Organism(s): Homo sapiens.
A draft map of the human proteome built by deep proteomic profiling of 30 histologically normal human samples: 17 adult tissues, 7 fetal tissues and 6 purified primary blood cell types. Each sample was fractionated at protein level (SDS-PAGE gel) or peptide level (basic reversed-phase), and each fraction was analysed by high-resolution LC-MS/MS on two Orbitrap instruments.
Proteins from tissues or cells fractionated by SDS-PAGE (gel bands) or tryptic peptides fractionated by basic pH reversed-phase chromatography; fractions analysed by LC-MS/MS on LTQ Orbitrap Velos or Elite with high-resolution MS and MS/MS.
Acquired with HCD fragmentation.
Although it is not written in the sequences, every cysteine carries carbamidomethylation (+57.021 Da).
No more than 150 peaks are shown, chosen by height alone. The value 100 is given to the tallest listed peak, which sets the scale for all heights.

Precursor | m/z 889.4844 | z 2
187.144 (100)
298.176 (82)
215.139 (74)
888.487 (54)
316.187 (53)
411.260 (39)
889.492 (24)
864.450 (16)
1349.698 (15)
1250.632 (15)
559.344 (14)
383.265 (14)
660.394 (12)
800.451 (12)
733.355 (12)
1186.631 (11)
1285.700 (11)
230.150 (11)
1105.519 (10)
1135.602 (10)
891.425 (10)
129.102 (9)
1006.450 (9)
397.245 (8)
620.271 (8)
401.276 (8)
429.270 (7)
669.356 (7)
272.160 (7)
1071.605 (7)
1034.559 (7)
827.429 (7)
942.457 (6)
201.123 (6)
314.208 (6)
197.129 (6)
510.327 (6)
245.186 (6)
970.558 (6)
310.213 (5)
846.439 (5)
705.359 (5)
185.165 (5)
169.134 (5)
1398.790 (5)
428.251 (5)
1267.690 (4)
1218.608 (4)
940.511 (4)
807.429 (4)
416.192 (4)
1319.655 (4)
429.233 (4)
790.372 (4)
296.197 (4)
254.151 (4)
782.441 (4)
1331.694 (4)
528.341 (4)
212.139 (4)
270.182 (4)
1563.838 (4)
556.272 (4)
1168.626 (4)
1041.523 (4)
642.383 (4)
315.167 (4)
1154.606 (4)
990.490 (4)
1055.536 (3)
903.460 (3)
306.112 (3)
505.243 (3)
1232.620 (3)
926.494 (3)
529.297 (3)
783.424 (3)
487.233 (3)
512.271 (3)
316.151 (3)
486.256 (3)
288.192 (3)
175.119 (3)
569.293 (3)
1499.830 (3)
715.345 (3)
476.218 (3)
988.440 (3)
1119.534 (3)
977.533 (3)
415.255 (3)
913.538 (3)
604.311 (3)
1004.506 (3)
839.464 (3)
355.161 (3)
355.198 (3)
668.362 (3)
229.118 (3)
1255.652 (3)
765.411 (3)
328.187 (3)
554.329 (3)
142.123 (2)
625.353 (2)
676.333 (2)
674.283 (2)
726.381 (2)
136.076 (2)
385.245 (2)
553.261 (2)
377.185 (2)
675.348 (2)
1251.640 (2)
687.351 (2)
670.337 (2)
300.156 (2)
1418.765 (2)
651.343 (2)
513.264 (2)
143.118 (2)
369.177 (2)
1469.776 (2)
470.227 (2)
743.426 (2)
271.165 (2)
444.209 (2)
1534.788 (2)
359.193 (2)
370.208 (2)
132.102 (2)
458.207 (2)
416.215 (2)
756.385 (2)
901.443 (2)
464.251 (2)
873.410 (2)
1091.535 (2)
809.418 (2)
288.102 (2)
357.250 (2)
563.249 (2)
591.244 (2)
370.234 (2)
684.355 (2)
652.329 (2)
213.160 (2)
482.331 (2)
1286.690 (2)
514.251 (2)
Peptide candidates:
1. TLTIVDTGIGM[+15.9949]TKADLI 0.50
2. TLTLVDTGIGM[+15.9949]TKADLI 0.50
Precursor neutral mass: 1776.954 Da
Marked peaks (top candidate):
m/z 132.102: y1+
m/z 185.165: int(IV-CO)
m/z 187.144: a2+
m/z 197.129: b2-H2O+
m/z 201.123: int(DL-CO)
m/z 212.139: int(TK-H2O)
m/z 213.160: int(IV)
m/z 215.139: b2+
m/z 229.118: int(DL)
m/z 230.150: int(TK)
m/z 245.186: y2+
m/z 254.151: int(TGI-H2O)
m/z 272.160: int(TGI)
m/z 288.102: int(GM[+15.9949]T-H2O)
m/z 288.192: a3+
m/z 296.197: int(TIV-H2O)
m/z 298.176: b3-H2O+
m/z 300.156: int(ADL)
m/z 306.112: int(GM[+15.9949]T)
m/z 314.208: int(TIV)
m/z 315.167: int(KAD)
m/z 316.151: int(VDT)
m/z 316.187: b3+
m/z 328.187: int(IVD)
m/z 377.185: int(M[+15.9949]TK)
m/z 401.276: a4+
m/z 411.260: b4-H2O+
m/z 416.215: int(TKAD)
m/z 428.251: int(KADL)
m/z 429.233: int(TIVD)
m/z 429.270: b4+
m/z 510.327: b5-H2O+
m/z 528.341: b5+
m/z 559.344: y5+
m/z 625.353: b6-H2O+
m/z 642.383: y6-H2O+
m/z 660.394: y6+
m/z 675.348: y13++
m/z 743.426: y7-CH4SO+
m/z 783.424: b8-H2O+
m/z 800.451: y8-CH4SO+
m/z 807.429: y7+
m/z 846.439: y8-H2O+
m/z 864.450: y8+
m/z 913.538: y9-CH4SO+
m/z 970.558: y10-CH4SO+
m/z 977.533: y9+
m/z 1034.559: y10+
m/z 1071.605: y11-CH4SO+
m/z 1135.602: y11+
m/z 1186.631: y12-CH4SO+
m/z 1232.620: y12-H2O+
m/z 1250.632: y12+
m/z 1251.640: y12+ isotope
m/z 1285.700: y13-CH4SO+
m/z 1331.694: y13-H2O+
m/z 1349.698: y13+
m/z 1398.790: y14-CH4SO+
m/z 1418.765: b14+
m/z 1469.776: b15-CH4SO+
m/z 1499.830: y15-CH4SO+
m/z 1563.838: y15+